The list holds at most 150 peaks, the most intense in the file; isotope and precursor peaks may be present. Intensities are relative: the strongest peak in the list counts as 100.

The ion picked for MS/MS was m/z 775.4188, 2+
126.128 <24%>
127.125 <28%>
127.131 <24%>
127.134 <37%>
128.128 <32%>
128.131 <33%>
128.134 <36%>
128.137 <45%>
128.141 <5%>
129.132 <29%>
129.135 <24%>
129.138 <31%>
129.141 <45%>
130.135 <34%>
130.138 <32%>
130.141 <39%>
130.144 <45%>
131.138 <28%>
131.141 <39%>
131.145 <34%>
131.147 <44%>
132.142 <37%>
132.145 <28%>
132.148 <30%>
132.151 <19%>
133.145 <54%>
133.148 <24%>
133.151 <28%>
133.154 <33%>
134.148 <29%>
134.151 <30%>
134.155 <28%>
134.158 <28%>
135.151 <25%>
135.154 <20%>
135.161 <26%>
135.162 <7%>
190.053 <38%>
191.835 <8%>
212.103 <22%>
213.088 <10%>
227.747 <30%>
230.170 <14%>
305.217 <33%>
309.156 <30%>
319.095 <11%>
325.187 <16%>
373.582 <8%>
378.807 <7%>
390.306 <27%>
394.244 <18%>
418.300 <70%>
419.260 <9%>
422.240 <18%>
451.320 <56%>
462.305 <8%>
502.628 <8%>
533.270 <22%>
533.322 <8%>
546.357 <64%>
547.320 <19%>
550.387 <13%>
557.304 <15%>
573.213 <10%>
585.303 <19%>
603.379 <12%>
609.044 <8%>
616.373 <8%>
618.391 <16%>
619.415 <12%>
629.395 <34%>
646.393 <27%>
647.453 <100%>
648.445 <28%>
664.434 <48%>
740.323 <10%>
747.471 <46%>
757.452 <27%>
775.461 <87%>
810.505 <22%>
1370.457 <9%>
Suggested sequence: [+42.0106]-M[+15.9949]EPPNLYPVK[+304.2071]
Match confidence: 0.99
Modifications: acetylation on the N-terminus, oxidation on M1 and a TMTpro tag on K10
Matched intensity: 63%
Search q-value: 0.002
Species: Homo sapiens
Order not shown by the fragments: P3-N5, Y7-P8
Peak identities: y1 (451.320); tag reporter (133.145); tag reporter (128.137); tag reporter (130.144); tag reporter (129.141); tag reporter (131.147); tag reporter (131.141); tag reporter (130.141); b1 (190.053); tag reporter (127.134); tag reporter (132.142); tag reporter (128.134); tag reporter (131.145); tag reporter (130.135); tag reporter (133.154); tag reporter (128.131); tag ion (305.217); tag reporter (130.138); tag reporter (128.128); tag reporter (129.138); internal-PPN (309.156); tag reporter (132.148); tag reporter (134.151); tag reporter (134.148); tag reporter (129.132); tag reporter (134.158); tag reporter (134.155); tag reporter (132.145); tag reporter (127.125); tag reporter (131.138); tag reporter (133.151); tag reporter (135.161); tag reporter (135.151); tag reporter (126.128); tag reporter (127.131); tag reporter (133.148); tag reporter (129.135); y4 (810.505); tag reporter (135.154); internal-PPNLY (585.303); tag reporter (132.151); internal-PPNL (422.240); internal-PNL (325.187); y2 (550.387); b2 (319.095); b6 (740.323); y5 2+ (462.305); y8 2+ (616.373); tag reporter (135.162); tag reporter (128.141)

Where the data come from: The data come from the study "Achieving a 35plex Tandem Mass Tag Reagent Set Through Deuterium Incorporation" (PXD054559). The sample was prepared from Homo sapiens. Recorded for this sample: material: cells. Cleavage enzyme: trypsin. Fragmentation was done with HCD.